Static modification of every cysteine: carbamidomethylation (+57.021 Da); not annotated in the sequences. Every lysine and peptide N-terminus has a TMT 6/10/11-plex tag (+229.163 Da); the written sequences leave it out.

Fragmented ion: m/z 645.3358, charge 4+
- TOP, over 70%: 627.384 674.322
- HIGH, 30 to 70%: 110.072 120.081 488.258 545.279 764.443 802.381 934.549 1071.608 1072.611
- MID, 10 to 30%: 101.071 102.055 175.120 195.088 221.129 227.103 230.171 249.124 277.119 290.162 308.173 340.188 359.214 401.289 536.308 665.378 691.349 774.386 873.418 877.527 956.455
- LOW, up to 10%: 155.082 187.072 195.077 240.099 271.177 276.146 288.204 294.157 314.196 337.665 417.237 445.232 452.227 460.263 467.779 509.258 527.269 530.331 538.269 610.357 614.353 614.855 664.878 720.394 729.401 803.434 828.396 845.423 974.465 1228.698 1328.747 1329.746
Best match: EEGEQATFETGVHGLHPEIIR, 0.99
Modifications: only the fixed ones | Precursor error: +4.4 ppm | Share of listed intensity explained: 91% | Backbone bonds with an ion: 19 of 20 | Species: Desulfitobacterium hafniense | Measured neutral mass: 2577.314 Da | Order taken from the database: G11-V12
Matched peaks: 674.322 b4, 627.384 y5, 934.549 y8, 545.279 b3, 802.381 b5, 120.081 F immonium, 110.072 H immonium, 764.443 y6, 1072.611 y9 M+1, 488.258 b2, 1071.608 y9, 536.308 y9++, 175.120 y1, 873.418 b6, 221.129 int(TF-CO), 359.214 b1, 956.455 b7-H2O, 308.173 int(HGL), 401.289 y3, 249.124 int(TF), 665.378 y12++ M+1, 877.527 y7, 230.171 cleaved tag, 195.088 int(HG), 340.188 int(PEI), 227.103 int(PE), 774.386 a5, 101.071 Q immonium, 102.055 E immonium, 277.119 int(FE), 664.878 y12++, 610.357 y5-NH3, 530.331 y4, 974.465 b7, 445.232 int(HGLH), 460.263 a2, 527.269 b3-H2O, 187.072 int(EG), 294.157 int(GVH), 314.196 y5++, 1329.746 y12 M+1, 720.394 y13-H2O++, 288.204 y2, 614.855 y11++ M+1, 845.423 a6, 467.779 y8++, 729.401 y13++, 614.353 y11++, 271.177 y2-NH3, 1328.747 y12

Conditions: Derived from Desulfitobacterium hafniense DCB-2. Sample conditions: strain: DCB-2; material: cells; extract: OFF-Gel peptide fraction; fraction: 01. The digest was prepared with trypsin. Peptides were fragmented with HCD and the spectra were recorded on Orbitrap Fusion Lumos.